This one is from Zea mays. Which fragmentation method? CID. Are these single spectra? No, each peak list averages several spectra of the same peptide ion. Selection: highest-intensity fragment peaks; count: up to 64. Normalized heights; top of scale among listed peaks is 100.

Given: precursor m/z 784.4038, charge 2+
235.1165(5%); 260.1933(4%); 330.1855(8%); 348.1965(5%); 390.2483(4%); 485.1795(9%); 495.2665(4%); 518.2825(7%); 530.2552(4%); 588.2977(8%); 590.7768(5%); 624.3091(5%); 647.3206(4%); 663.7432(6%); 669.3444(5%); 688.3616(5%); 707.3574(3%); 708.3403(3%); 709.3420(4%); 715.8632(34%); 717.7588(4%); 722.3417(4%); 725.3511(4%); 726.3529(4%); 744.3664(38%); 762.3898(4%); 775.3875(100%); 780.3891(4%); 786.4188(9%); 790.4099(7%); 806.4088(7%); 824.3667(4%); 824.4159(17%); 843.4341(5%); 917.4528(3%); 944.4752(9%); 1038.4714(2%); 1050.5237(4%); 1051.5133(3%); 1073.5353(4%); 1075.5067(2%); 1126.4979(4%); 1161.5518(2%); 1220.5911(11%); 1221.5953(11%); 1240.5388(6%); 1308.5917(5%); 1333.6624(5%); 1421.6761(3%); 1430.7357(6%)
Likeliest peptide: HPLFETVPEEEIK (99%)
Calculated monoisotopic mass: 1566.7930 Da | Matched intensity: 79% | Backbone bonds with an ion: 11 of 12
Identified fragments: 775.39 -> precursor-H2O 2+, 744.37 -> y6, 715.86 -> y12 2+, 824.42 -> b7, 1221.60 -> y10 13C, 1220.59 -> y10, 485.18 -> int(PEEE), 944.48 -> y8, 330.19 -> b3-H2O, 588.30 -> int(PLFET), 806.41 -> b7-H2O, 518.28 -> y4, 1430.74 -> y12, 1333.66 -> y11, 624.31 -> b5, 348.20 -> b3, 843.43 -> y7, 1308.59 -> b11, 235.12 -> b2, 647.32 -> y5, 726.35 -> y6-H2O, 725.35 -> b6, 1050.52 -> b9, 260.19 -> y2, 495.27 -> b4, 1073.54 -> y9, 1051.51 -> b9 13C, 1421.68 -> b12, 707.36 -> b6-H2O, 1161.55 -> b10-H2O